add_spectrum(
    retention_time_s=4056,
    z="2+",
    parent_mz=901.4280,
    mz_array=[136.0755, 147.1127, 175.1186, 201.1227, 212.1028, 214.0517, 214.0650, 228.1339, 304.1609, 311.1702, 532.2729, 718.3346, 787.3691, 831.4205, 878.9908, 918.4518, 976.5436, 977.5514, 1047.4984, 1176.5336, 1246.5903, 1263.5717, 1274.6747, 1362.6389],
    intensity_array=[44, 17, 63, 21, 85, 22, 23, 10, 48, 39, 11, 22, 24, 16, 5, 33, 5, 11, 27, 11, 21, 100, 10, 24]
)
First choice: DIPNVSEESLADLDER (prob. 99%)
Formula: C74H120N20O32; Calculated mass: 1800.8378 Da; Mass error: +2.0 ppm; Matched intensity: 76%; Backbone bonds with an ion: 11 of 15
Fragment matches: 175.12 y1 +R | 304.16 y2 +E | 532.27 y4 +LD | 718.33 y6 +AD | 831.42 y7 +L | 918.45 y8 +S | 1047.50 y9 +E | 1176.53 y10 +E | 1263.57 y11 +S | 1362.64 y12 +V | 787.37 y14^2+ +PN | 201.12 a2 | 212.10 internal-PN | 311.17 internal-PNV

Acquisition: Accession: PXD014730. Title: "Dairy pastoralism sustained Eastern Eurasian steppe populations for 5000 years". enzyme=trypsin. What were the spectra measured on? Q Exactive.